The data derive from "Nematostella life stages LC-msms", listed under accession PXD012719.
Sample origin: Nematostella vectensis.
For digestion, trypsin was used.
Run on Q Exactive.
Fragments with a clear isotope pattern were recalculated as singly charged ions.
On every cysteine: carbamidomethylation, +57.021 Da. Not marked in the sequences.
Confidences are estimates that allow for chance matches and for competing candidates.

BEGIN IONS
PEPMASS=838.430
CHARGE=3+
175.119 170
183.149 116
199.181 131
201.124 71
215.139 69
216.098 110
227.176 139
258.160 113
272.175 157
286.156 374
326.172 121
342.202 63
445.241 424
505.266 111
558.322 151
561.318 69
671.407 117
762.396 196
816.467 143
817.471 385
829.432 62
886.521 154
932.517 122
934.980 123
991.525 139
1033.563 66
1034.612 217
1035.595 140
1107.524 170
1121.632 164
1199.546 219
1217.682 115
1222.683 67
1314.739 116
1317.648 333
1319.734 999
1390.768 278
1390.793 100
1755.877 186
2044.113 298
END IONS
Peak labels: y5 (445.24); y6 (558.32); y7 (671.41); y9 (932.52); y10 (1033.56); y12 (1217.68); y13 (1314.74); b9 (1199.55); a2 (272.18)
Sequences that fit:
1) WIDEYHNQLPALTNFILPSGGK (confidence 90%)
Mods: none; Chemical formula: C117H173N29O33; Calculated monoisotopic mass: 2512.2751 Da; Matched intensity: 20%; Bond coverage: 7 of 21; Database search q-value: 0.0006; Observed mass: 2512.268 Da; Residues whose order the peaks leave open: W1-L9, A11-L12, N14-F15, P18-K22